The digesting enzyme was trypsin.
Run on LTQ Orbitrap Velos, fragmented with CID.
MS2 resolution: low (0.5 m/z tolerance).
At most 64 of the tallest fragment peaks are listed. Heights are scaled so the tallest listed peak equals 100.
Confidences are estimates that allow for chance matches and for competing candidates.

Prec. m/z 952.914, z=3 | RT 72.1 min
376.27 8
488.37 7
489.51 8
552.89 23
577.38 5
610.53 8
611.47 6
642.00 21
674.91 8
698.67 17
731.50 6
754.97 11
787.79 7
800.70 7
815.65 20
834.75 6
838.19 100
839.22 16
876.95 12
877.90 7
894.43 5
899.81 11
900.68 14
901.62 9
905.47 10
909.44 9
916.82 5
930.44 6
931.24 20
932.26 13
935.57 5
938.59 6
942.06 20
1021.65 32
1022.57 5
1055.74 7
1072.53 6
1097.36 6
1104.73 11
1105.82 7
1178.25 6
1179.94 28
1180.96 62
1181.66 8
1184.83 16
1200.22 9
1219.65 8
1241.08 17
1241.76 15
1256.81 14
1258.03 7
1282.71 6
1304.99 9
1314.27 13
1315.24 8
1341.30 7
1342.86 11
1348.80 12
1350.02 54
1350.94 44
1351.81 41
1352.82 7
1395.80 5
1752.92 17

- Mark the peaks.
  y(1) +K[+229.1629]: 376.27
y(2) +L: 489.51
y(5) +EEK[+229.1629]: 1104.73
y(5)(2+): 552.89
y(6) +D: 1219.65
y(6)(2+): 610.53
y(7) +E: 1348.80
y(7)(2+): 674.91
y(8)(2+) +I: 731.50
y(11)(2+) +LEL: 909.44
y(13)(2+) +PQ: 1021.65
y(14)(2+) +K[+229.1629]: 1200.22
y(14)(3+): 800.70
y(15)(2+) +I: 1256.81
y(15)(3+): 838.19
b(3) +[+229.1629]-DIK[+229.1629]: 815.65
b(6)(2+) +PQL: 577.38
b(7) +E: 1282.71
b(7)(2+): 642.00
b(8) +L: 1395.80
b(8)(2+): 698.67
b(9)(2+) +I: 754.97
b(11) +ED: 1752.92
b(11)(2+): 876.95
b(14)(2+) +EEK[+229.1629]: 1184.83
b(15)(2+) +L: 1241.08
y(5) isotope: 1105.82

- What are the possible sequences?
  [+229.1629]-DIK[+229.1629]PQLELIEDEEK[+229.1629]LK[+229.1629]
Conf.: 99%

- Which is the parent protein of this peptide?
  Microtubule-associated protein 1B (Map1b, P14873), residues 850 to 865.

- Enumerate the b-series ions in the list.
  b3, b6, b7, b8, b9, b11, b14 and b15.

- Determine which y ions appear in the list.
  y1, y2, y5, y6, y7, y8, y11, y13, y14 and y15.

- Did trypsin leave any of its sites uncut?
  Cleavage did not occur after K14; the total is 1.